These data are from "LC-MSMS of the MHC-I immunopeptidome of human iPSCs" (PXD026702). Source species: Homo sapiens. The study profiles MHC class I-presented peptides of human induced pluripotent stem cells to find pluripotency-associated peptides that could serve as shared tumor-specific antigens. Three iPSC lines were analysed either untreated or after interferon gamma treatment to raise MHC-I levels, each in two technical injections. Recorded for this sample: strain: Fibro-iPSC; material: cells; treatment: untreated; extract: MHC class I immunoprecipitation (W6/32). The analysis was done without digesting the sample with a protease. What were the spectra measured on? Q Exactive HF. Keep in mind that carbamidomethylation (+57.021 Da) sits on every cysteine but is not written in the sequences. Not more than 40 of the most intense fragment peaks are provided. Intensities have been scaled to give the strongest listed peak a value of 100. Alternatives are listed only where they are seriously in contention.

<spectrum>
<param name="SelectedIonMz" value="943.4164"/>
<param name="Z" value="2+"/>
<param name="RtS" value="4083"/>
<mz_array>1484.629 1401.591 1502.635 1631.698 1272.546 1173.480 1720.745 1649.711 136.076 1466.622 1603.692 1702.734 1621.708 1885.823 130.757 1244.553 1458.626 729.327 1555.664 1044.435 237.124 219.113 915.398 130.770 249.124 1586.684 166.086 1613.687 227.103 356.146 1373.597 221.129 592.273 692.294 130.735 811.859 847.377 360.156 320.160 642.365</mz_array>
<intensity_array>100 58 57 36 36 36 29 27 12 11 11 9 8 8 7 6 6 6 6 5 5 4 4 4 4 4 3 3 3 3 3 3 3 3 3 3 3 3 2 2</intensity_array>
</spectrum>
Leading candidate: PEEVHHGEEEVETFAF
Posterior probability: 0.95
Next best: none in contention
Modified residues: none; Chemical formula: C84H116N20O30; Theoretical neutral mass: 1884.8166 Da; Precursor mass error: +0.9 ppm; Intensity explained: 86%; Bonds covered: 12 of 15; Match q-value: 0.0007; Precursor neutral mass: 1884.818 Da; Order not shown by the fragments: P1-E2, V4-H5, G7-E8
Peak assignments:
166.086  y1
219.113  y2-18
221.129  TF-28 internal
227.103  b2
237.124  y2
249.124  TF internal
320.160  TFA internal
356.146  b3
592.273  b5
692.294  b12-18^2
729.327  b6
915.398  b8
1044.435  b9
1173.480  b10
1244.553  a11
1272.546  b11
1373.597  a12
1401.591  b12
1484.629  b13-18
1502.635  b13
1621.708  a14
1631.698  b14-18
1649.711  b14
1702.734  b15-18
1720.745  b15
1885.823  prec